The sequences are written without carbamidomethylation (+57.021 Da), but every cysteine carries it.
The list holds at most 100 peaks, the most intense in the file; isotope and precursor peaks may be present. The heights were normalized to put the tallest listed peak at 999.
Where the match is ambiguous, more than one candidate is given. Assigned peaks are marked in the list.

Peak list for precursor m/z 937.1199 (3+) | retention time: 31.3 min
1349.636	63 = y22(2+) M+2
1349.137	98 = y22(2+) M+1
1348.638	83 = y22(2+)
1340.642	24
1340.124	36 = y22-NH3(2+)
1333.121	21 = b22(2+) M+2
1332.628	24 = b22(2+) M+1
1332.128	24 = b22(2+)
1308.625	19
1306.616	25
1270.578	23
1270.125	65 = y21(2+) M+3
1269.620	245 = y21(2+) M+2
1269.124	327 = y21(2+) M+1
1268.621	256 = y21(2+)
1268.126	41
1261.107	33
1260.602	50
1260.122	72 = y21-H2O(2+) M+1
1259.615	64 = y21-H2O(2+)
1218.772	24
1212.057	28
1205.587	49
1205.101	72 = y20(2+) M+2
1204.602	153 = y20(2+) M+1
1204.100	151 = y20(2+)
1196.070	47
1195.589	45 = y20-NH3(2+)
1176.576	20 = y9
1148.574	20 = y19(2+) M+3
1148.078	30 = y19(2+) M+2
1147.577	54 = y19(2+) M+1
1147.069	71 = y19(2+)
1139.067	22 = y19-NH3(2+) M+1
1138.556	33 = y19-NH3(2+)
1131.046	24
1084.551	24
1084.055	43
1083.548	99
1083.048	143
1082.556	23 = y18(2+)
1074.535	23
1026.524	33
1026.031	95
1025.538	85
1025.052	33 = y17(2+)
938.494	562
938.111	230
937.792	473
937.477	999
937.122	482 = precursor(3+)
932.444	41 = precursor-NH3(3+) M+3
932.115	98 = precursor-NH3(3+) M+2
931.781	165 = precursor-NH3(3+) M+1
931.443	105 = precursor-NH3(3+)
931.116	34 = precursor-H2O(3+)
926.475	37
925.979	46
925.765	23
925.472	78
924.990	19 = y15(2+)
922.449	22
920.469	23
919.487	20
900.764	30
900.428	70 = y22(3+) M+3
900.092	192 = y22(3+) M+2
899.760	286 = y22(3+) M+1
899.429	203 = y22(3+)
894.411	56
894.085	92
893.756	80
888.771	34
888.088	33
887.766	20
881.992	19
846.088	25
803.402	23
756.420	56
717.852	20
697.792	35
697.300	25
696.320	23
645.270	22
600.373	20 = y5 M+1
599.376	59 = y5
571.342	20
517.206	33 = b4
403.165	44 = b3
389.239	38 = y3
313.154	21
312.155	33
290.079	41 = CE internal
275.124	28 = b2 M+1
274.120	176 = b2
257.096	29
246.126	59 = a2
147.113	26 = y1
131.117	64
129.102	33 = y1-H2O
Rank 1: ICENQ[+0.9840]DSISSKLKECCEKPLLEK
Reliability: strong, 90%
Modified residues: deamidation on Q5 | Formula: C116H197N31O43S3 | Calculated monoisotopic mass: 2808.3344 Da | Explained intensity: 51% | Measured neutral mass: 2808.338 Da

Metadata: Species sampled: Homo sapiens. These are HCD spectra.